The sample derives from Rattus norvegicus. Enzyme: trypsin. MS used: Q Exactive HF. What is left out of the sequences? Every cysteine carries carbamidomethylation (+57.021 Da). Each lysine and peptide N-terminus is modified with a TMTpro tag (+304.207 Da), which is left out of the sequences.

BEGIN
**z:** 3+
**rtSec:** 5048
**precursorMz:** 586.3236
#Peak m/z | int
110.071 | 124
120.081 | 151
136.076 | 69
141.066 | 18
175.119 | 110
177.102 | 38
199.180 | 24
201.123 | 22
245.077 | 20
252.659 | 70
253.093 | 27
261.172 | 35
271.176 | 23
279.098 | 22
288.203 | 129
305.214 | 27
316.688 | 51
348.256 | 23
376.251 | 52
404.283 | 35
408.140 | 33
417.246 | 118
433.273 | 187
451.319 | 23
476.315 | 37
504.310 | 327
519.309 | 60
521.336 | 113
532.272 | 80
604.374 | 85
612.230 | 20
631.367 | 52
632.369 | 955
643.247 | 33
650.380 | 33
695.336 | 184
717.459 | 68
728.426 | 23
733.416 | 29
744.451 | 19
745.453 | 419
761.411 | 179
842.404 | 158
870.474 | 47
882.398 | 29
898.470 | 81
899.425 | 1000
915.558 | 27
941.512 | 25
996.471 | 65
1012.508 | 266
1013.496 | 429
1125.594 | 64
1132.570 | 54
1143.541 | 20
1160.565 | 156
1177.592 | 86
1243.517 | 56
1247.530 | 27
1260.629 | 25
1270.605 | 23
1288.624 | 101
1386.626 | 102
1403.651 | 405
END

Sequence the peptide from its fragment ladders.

Precursor m/z 586.3236 at 3+ works out to 1755.949 Da neutral mass.

In the y series, reading runs from the C-terminus and begins at water plus a proton (19.018):
y1 175.119: +156.101 = R
y2 288.203: +113.084 = L/I
y3 417.246: +129.043 = E
y4 532.272: +115.026 = D
y5 695.336: +163.064 = Y
y6 842.404: +147.068 = F
y7 899.425: +57.021 = G
y8 1012.508: +113.083 = L/I
y9 1125.594: +113.086 = L/I
What is left from the last y ion to MH+: 631.36 = an open gap

b series | from N-terminus | start H+ (1.007):
b1 376.251: +375.244 = A with the terminal +304.21
b2 433.273: +57.022 = G
b3 504.310: +71.037 = A
b4 632.369: +128.059 = Q
b5 745.453: +113.084 = L/I
b7 915.558: +170.105 = a mass that would fit A + V, or G + L/I

The matching sequence is AGAQLIGFYDEIR, which has a calculated mass of 1755.948 Da. The mass differences alone cannot distinguish L from I.

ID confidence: 99%
Fragment matches: 175.119 [y1], 288.203 [y2], 417.246 [y3], 532.272 [y4], 695.336 [y5], 842.404 [y6], 899.425 [y7], 1012.508 [y8], 1125.594 [y9], 376.251 [b1], 433.273 [b2], 504.310 [b3], 632.369 [b4], 745.453 [b5], 915.558 [b7], 271.176 [y2-NH3], 882.398 [y7-NH3], 728.426 [b5-NH3], 348.256 [a1], 476.315 [a3], 604.374 [a4], 717.459 [a5], 245.077 [DE internal], 279.098 [YD internal], 408.140 [YDE internal], 120.081 [Imm-F], 136.076 [Imm-Y], 305.214 [cleaved tag]